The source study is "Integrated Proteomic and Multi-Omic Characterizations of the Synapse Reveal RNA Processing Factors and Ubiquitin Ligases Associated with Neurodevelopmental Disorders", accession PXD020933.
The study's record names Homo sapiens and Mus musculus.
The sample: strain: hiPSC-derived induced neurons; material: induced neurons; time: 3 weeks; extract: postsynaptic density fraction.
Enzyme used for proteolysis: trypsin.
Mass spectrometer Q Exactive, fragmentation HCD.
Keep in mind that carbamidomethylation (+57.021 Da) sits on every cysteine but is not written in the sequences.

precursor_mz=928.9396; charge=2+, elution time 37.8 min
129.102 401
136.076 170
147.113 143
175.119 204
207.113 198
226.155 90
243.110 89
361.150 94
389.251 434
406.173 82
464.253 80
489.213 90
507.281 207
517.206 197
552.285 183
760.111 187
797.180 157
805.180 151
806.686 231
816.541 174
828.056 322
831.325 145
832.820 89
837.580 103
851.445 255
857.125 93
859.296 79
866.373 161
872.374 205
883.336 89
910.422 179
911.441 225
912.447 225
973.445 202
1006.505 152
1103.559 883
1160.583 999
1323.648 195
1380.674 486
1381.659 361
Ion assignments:
147.11	y1
507.28	y5
1006.51	y10
1103.56	y11
552.29	y11 2+
1160.58	y12
1323.65	y13
1380.67	y14
406.17	b4
129.10	y1-H2O
517.21	b6-NH3
207.11	a2
243.11	internal NGA
136.08	immonium Y
Sequence: AYNGAGYGPPSSEVSATTK, fairly confident
Calculated monoisotopic mass: 1855.8588 Da
Error: +3.1 ppm
Explained intensity: 49%
Bonds covered: 8 of 18
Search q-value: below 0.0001
Organism: Homo sapiens
Neutral mass: 1855.865 Da